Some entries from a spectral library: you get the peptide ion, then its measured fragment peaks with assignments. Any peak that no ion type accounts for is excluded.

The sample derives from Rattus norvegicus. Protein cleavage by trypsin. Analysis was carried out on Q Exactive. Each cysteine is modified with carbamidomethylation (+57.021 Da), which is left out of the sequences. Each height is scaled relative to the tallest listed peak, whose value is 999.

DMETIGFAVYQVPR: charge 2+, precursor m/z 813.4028
120.081 <147> (immonium F)
136.076 <41> (immonium Y)
158.092 <13> (y1-NH3)
169.133 <11> (internal VP-CO)
175.119 <59> (y1)
187.144 <35> (internal TI-CO)
197.128 <13> (internal VP)
203.101 <15> (internal ET-CO)
205.096 <17> (internal GF)
213.087 <98> (internal ET-H2O)
215.137 <17> (internal TI)
219.080 <237> (a2)
231.096 <32> (internal ET)
247.075 <181> (b2)
255.146 <38> (y2-NH3)
261.090 <19> (internal ME)
272.172 <169> (y2)
276.134 <48> (internal GFA)
292.129 <14> (internal YQ)
371.240 <52> (y3)
376.117 <127> (b3)
459.154 <269> (b4-H2O)
462.233 <14> (internal AVYQ)
477.165 <120> (b4)
499.294 <52> (y4)
572.234 <32> (b5-H2O)
662.361 <209> (y5)
761.428 <153> (y6)
776.333 <12> (b7-H2O)
832.467 <337> (y7)
979.535 <279> (y8)
1019.522 <13> (y9-NH3)
1036.556 <999> (y9)
1149.643 <201> (y10)
1250.693 <123> (y11)
Match confidence: very high